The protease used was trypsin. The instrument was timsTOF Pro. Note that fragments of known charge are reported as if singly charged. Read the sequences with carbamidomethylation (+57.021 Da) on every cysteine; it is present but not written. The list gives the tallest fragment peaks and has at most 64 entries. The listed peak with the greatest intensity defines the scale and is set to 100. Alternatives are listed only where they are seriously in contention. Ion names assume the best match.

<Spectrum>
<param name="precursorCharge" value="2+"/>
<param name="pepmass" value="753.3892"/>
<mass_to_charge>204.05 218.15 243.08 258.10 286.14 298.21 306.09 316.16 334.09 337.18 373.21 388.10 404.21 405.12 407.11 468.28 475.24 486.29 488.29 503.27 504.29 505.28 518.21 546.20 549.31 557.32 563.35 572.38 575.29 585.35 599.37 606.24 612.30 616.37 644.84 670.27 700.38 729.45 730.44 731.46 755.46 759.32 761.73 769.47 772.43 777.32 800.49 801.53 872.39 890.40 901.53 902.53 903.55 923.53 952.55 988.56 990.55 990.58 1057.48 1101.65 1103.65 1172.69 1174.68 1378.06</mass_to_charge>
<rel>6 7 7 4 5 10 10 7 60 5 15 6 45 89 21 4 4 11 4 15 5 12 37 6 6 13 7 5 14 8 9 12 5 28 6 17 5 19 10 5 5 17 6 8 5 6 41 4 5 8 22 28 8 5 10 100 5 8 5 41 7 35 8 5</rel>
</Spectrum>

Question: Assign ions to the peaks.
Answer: 218.15 is y2, 286.14 is VGE internal, 298.21 is AIL internal, 306.09 is a2, 334.09 is b2, 373.21 is ALST internal, 404.21 is y4, 405.12 is b3, 518.21 is b4, 616.37 is y6, 729.45 is y7, 759.32 is b7-H2O, 777.32 is b7, 800.49 is y8, 872.39 is b8-H2O, 890.40 is b8, 901.53 is y9, 988.56 is y10, 1101.65 is y11, 1172.69 is y12

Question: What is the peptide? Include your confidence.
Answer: [+26.0157]-CM[+15.9949]ALSTAILVGEAK
How sure: fairly high

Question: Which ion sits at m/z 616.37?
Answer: Assignment for m/z 616.37: y6, i.e. the last 6 residues (LVGEAK), charge 1+.

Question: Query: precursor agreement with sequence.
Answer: The calculated m/z is 753.3887, so the error is +0.6 ppm.

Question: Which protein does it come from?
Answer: Methylmalonate-semialdehyde/malonate-semialdehyde dehydrogenase [acylating], mitochondrial (Aldh6a1, Q9EQ20), residues 317 to 330.